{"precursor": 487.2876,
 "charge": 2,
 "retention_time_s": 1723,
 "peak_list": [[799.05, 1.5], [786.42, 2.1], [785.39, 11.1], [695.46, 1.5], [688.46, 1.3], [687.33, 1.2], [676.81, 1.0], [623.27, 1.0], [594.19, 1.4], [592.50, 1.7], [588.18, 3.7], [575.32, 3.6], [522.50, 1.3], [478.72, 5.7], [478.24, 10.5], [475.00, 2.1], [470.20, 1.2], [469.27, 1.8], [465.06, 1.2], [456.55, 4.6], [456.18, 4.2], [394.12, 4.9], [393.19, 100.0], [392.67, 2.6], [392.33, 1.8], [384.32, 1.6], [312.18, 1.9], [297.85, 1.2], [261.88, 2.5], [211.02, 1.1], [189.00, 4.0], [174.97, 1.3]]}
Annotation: 261.88: y2 +SR; 575.32: y5 +SLI; 785.39: y7 +PL; 393.19: y7²⁺; 189.00: b2 +TS; 478.24: p-H2O²⁺; 786.42: y7 iso1
Best candidate: TSPLSLISR
Match confidence: 0.50
Other candidates: TSPLSIISR (prob. 0.50)
Precursor neutral mass: 972.561 Da

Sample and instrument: The sample under study is from Dyscophus guineti. Experimental condition: time: adult. The proteins underwent trypsin digestion. Mass spectrometer used: Q Exactive. Low-resolution MS/MS; allow 0.5 m/z on fragment masses.